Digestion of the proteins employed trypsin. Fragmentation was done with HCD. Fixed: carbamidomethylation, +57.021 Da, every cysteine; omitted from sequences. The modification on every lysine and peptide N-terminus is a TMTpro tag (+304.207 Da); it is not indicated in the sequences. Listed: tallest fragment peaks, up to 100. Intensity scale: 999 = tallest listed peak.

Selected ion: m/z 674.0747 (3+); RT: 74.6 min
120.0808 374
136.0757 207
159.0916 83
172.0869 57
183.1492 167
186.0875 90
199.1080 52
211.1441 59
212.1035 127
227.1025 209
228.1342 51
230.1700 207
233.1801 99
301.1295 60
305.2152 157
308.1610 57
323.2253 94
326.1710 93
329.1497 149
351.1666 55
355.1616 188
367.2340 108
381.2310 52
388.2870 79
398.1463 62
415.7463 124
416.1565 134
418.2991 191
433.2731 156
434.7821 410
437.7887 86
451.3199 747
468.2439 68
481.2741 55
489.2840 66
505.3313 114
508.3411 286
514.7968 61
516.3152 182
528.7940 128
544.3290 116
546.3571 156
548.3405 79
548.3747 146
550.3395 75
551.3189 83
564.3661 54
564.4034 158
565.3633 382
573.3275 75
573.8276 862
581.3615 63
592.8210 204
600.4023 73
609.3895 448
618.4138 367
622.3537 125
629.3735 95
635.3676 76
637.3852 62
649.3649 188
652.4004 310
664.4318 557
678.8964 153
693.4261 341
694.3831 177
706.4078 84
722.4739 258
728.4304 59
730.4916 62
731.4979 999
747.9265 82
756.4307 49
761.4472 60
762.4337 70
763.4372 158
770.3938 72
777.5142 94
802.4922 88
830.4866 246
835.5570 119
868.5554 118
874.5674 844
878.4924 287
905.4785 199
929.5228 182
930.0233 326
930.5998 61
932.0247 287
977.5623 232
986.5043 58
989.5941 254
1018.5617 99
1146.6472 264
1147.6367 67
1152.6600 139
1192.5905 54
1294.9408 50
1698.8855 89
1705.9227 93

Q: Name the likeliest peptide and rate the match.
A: LSLLHYDPIVNK
Confidence in the match: confident

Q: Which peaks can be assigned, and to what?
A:
- 136.0757: imm Y
- 183.1492: PI-CO internal
- 211.1441: PI internal
- 301.1295: HY internal
- 305.2152: whole tag
- 326.1710: DPI internal
- 416.1565: HYD internal
- 418.2991: b1
- 434.7821: b5(2+)
- 437.7887: y5(2+)
- 451.3199: y1
- 505.3313: b2
- 516.3152: b6(2+)
- 548.3405: y2-NH3
- 565.3633: y2
- 573.8276: b7(2+)
- 600.4023: b3-H2O
- 618.4138: b3
- 622.3537: b8(2+)
- 664.4318: y3
- 678.8964: b9(2+)
- 728.4304: b10(2+)
- 731.4979: b4
- 777.5142: y4
- 868.5554: b5
- 874.5674: y5
- 989.5941: y6
- 1146.6472: b7
- 1152.6600: y7

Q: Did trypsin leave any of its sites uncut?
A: No missed cleavages.